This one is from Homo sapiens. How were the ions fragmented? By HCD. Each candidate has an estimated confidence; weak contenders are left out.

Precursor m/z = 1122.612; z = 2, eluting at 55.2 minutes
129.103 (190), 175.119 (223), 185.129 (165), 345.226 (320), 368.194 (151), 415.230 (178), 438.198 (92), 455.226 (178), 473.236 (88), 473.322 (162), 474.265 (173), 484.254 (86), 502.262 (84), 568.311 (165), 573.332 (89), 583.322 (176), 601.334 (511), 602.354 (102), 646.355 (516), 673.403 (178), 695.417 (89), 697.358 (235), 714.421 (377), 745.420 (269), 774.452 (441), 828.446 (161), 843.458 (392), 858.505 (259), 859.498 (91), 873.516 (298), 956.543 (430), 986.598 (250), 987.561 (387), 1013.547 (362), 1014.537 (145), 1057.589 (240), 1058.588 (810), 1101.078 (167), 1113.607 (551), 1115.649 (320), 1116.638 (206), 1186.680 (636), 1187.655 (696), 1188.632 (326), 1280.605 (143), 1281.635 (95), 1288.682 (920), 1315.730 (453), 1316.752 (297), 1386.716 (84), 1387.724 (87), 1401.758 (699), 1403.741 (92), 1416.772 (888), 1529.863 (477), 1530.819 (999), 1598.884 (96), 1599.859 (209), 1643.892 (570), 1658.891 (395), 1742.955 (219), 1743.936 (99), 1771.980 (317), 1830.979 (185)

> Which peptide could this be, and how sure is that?
KGAASSVLELTEAELVTAEAVR
Estimated confidence: near certain, 99%
Also possible: none in contention

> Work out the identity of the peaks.
175.119 y(1), 345.226 y(3), 415.230 b(5), 474.265 y(4), 484.254 b(6)-H2O, 502.262 b(6), 583.322 b(7)-H2O, 601.334 b(7), 646.355 y(6), 714.421 b(8), 745.420 y(7), 843.458 b(9), 858.505 y(8), 956.543 b(10), 987.561 y(9), 1057.589 b(11), 1058.588 y(10), 1113.607 parent-H2O++, 1288.682 y(12), 1386.716 b(14), 1387.724 b(14) isotope, 1401.758 y(13), 1530.819 y(14), 1598.884 b(16), 1643.892 y(15), 1742.955 y(16)

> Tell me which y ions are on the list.
y1, y3, y4, y6, y7, y8, y9, y10, y12, y13, y14, y15 and y16.

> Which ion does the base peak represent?
The peak at m/z 1530.819 belongs to y(14), i.e. the last 14 residues (ELTEAELVTAEAVR), charge 1+.